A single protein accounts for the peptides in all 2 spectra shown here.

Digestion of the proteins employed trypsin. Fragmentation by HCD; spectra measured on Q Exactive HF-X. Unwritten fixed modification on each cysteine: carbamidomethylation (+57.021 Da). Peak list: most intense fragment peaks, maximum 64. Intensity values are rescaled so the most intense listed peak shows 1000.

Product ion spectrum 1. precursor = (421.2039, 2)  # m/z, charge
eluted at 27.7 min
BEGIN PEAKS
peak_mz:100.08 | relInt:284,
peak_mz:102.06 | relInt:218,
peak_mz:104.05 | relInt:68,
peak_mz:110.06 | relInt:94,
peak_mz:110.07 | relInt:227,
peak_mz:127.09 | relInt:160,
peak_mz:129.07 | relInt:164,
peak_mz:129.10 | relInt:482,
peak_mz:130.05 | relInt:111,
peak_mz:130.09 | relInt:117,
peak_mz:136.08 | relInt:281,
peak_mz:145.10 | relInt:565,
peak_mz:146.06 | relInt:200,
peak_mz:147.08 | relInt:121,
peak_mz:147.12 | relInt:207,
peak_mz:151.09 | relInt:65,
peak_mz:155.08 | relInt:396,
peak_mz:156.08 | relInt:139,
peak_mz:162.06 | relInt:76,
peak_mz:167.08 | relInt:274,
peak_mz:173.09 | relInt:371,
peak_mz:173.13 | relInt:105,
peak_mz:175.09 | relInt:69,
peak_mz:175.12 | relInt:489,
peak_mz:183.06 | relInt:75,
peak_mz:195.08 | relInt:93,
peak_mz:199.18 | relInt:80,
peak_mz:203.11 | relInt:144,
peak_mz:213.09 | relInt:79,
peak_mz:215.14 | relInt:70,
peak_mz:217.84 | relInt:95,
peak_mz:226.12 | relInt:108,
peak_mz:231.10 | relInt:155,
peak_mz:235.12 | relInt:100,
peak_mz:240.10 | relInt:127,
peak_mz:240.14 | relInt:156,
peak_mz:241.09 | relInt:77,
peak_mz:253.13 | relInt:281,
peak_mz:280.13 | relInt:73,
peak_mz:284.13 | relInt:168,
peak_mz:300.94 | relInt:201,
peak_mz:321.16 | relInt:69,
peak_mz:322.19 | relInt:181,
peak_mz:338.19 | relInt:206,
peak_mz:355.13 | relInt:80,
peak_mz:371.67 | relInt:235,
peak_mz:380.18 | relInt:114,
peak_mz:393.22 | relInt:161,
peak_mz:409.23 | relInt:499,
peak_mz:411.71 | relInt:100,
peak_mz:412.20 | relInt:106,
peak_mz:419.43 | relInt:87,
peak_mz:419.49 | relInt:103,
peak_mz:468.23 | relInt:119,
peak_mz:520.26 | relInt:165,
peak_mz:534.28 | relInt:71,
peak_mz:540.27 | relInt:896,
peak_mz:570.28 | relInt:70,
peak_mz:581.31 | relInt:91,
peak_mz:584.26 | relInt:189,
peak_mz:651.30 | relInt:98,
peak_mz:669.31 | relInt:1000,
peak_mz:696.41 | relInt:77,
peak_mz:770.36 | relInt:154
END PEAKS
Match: ATEMAYR
How sure: 0.99
Not ruled out: nothing close
Identified fragments:
- 669.31: y5
- 540.27: y4
- 145.10: a2
- 409.23: y3
- 175.12: y1
- 155.08: b2-18
- 173.09: b2
- 136.08: immonium Y
- 102.06: immonium E
- 338.19: y2
- 284.13: b3-18
- 231.10: internal TE
- 770.36: y6
- 203.11: internal TE-28
- 651.30: y5-18
- 213.09: internal TE-18
- 321.16: y2-17
- 104.05: immonium M

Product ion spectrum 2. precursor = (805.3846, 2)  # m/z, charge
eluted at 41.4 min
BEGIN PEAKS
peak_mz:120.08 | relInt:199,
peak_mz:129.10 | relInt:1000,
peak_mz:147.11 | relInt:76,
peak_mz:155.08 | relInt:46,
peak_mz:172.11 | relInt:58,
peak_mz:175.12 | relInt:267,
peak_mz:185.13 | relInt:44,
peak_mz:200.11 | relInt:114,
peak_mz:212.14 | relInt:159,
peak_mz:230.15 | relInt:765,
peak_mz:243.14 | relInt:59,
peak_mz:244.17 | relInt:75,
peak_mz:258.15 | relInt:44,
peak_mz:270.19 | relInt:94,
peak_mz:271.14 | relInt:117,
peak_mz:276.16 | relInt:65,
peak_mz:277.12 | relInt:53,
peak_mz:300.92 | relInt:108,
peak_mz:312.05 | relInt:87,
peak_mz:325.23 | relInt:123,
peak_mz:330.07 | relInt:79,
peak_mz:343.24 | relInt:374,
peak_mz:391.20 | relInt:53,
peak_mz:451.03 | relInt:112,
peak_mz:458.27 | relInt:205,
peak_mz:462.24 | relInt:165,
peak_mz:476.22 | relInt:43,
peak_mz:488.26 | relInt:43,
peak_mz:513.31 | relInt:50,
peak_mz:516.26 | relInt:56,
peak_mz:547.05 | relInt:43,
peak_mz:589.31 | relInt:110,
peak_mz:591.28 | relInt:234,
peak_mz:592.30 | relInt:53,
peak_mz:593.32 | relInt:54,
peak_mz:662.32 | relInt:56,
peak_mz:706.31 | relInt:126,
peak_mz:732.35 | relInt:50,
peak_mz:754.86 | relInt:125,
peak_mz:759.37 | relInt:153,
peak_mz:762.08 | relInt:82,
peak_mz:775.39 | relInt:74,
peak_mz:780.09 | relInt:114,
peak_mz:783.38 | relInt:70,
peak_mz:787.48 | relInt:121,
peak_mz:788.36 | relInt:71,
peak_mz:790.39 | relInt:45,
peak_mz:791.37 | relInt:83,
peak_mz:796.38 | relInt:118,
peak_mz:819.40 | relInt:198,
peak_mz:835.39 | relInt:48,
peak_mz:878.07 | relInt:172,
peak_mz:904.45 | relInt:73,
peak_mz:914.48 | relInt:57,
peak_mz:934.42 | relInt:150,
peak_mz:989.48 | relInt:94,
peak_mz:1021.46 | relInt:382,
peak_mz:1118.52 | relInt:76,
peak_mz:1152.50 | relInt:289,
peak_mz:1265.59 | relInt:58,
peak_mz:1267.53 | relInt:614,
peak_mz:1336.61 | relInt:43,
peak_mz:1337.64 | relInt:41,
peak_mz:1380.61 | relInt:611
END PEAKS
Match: TKIDMSDIDEATDR
How sure: 0.99
Not ruled out: nothing close
Identified fragments:
- 230.15: b2
- 1267.53: y11
- 1380.61: y12
- 1021.46: y9
- 343.24: b3
- 1152.50: y10
- 175.12: y1
- 591.28: y5
- 458.27: b4
- 819.40: y7
- 462.24: y4
- 212.14: b2-18
- 934.42: y8
- 706.31: y6
- 754.86: y13(2+)
- 325.23: b3-18
- 796.38: prec-18(2+)
- 589.31: b5
- 791.37: b7
- 904.45: b8
- 391.20: y3
- 488.26: internal KIDM

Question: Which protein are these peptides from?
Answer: ATP-dependent zinc metalloprotease FtsH (ftsH, A0A1D2KGM4, Brochothrix thermosphacta).

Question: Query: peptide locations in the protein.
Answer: TKIDMSDIDEATDR (398-411), ATEMAYR (514-520).

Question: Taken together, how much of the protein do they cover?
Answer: Coverage by residue: 21 of 676 (3%).